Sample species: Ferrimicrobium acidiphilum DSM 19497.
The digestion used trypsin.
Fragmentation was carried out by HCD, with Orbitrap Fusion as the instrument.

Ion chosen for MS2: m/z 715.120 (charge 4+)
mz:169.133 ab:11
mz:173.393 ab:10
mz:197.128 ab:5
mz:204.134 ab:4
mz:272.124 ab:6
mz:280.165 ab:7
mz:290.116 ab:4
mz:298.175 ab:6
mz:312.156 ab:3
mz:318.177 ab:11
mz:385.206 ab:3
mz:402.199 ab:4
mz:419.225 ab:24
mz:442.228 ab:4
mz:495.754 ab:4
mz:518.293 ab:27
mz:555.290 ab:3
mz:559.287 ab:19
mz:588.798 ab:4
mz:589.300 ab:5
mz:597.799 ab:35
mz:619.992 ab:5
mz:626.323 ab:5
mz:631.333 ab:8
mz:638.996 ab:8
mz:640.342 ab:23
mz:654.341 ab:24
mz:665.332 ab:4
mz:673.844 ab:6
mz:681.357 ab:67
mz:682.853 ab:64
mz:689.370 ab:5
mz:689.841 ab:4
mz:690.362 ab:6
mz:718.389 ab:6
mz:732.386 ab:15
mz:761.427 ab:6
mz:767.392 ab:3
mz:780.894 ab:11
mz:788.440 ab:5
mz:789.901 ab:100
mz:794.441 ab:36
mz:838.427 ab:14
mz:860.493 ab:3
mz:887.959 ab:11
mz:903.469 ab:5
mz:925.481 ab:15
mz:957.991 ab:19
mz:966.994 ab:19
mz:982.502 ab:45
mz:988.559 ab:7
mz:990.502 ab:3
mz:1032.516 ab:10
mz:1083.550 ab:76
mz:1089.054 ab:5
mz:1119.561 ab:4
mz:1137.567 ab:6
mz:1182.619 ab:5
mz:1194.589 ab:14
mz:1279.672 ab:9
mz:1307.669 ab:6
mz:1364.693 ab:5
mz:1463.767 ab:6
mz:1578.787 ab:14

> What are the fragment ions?
204.134 y2 +GK, 318.177 y3 +N, 419.225 y4 +T, 518.293 y5 +V, 681.357 y6 +Y, 794.441 y7 +L, 925.481 y8 +M, 982.502 y9 +G, 1083.550 y10 +T, 1182.619 y11 +V, 1279.672 y12 +P, 640.342 y12^2, 689.370 b6, 788.440 b7 +V, 903.469 b8 +D, 990.502 b9 +S, 495.754 b9^2, 1137.567 b10 +F, 1194.589 b11 +G, 597.799 b11^2, 1307.669 b12 +L, 654.341 b12^2, 1364.693 b13 +G, 682.853 b13^2, 1463.767 b14 +V, 732.386 b14^2, 1578.787 b15 +D, 789.901 b15^2, 838.427 b16^2 +P, 559.287 b16^3, 887.959 b17^2 +V, 966.994 b19^2 +TG, 1032.516 b20^2 +M, 1089.054 b21^2 +L, 402.199 y4-NH3, 631.333 y12-H2O^2, 1119.561 b10-H2O, 588.798 b11-H2O^2, 673.844 b13-H2O^2, 780.894 b15-H2O^2, 957.991 b19-H2O^2, 169.133 PV-CO internal, 197.128 PV internal, 272.124 GVD internal, 280.165 PVT-H2O internal, 290.116 TGM internal, 298.175 PVT internal, 312.156 VDP internal, 385.206 LGVD internal, 589.300 b11-H2O^2+i

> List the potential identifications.
VTHTLHVDSFGLGVDPVTGMLYVTNGK
Certainty: 0.99

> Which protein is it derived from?
YncE family protein (FEAC_11740, A0A0D8FUT1), residues 92 to 118.